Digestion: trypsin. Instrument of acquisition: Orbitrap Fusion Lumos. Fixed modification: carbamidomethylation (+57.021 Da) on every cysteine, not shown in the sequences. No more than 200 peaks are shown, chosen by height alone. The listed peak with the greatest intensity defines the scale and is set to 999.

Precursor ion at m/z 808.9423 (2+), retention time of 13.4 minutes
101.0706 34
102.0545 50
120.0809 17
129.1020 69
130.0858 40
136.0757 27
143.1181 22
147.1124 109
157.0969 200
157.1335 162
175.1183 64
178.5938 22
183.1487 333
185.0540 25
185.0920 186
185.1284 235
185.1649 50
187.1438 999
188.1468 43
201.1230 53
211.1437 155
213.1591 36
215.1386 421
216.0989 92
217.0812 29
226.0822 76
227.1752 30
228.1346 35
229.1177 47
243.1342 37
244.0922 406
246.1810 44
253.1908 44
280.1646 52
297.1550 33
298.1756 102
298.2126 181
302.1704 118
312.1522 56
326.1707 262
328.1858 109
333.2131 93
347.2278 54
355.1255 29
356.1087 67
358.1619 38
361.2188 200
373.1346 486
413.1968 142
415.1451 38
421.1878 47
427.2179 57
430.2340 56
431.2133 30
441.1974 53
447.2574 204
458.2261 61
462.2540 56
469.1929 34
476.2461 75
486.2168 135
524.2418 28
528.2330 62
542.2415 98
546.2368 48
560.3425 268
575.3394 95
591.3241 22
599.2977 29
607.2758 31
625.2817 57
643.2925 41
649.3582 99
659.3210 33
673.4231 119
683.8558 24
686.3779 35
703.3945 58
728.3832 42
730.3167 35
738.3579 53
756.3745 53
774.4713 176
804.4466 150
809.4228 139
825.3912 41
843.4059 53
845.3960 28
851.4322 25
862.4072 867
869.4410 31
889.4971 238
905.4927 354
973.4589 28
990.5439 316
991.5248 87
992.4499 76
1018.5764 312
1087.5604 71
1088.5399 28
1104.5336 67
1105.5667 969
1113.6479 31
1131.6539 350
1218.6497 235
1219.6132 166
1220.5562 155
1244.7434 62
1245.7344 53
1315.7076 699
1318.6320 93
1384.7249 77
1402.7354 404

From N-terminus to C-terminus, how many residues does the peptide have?
The peptide has 14 residues.

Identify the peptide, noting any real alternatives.
NEEILLTTQLDSLK
Reliability: 0.99

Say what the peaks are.
373.1346 is b3, 244.0922 is b2, 905.4927 is y8, 1131.6539 is y10, 1018.5764 is y9, 804.4466 is y7, 486.2168 is b4, 147.1124 is y1, 575.3394 is y5, 216.0989 is a2, 226.0822 is b2-H2O, 129.1020 is y1-H2O, 356.1087 is b3-NH3, 1244.7434 is y11, 458.2261 is a4, 703.3945 is y6, 462.2540 is y4, 347.2278 is y3, 102.0545 is immonium E, 130.0858 is y1-NH3, 469.1929 is b4-NH3, 101.0706 is immonium Q, 1113.6479 is y10-H2O, 599.2977 is b5, 355.1255 is b3-H2O

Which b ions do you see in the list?
b2, b3, b4 and b5.

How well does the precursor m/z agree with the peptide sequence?
theoretical_mz=808.9407; error=+2.0 ppm.

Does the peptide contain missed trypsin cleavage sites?
No missed cleavages.